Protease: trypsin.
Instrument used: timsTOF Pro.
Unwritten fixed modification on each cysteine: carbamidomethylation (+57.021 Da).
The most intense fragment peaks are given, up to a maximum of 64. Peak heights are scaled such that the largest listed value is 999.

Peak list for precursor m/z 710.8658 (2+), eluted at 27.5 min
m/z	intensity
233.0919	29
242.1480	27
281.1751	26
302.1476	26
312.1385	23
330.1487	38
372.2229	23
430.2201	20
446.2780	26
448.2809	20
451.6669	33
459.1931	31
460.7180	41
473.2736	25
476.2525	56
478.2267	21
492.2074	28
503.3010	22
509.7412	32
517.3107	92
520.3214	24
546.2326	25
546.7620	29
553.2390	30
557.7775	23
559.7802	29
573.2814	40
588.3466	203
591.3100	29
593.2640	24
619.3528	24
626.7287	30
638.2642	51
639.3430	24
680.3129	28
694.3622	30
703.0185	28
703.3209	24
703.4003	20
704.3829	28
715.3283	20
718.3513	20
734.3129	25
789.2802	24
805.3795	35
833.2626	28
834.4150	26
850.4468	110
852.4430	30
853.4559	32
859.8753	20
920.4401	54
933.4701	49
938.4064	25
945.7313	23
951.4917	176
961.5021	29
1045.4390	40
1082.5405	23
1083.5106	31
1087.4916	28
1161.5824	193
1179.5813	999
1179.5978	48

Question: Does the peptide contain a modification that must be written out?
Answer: No, none.

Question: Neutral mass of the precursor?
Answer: Computed: 1419.717 Da. Method: (m/z − 1.00728) × 2.

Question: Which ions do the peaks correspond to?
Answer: 242.1480 = b3 | 312.1385 = int(PMT-H2O) | 330.1487 = int(PMT) | 372.2229 = y3-NH3 | 446.2780 = y4 | 476.2525 = y9^2+ | 517.3107 = y5 | 588.3466 = y6 | 718.3513 = b7 | 850.4468 = y8 | 933.4701 = y9-H2O | 951.4917 = y9 | 1082.5405 = y10 | 1161.5824 = y11-H2O | 1179.5813 = y11

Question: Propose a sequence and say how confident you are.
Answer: {"AAVPMTFDAAGKNK": 0.99}

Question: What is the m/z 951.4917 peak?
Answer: Peak m/z 951.4917 -> y9: the last 9 residues (TFDAAGKNK), charge 1+.

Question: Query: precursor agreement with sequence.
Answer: The computed m/z is 710.8663; the error is therefore -0.7 ppm.

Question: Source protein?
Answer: Vitamin B12 receptor (CCNA_01826, A0A0H3C7I0), residues 312 to 325.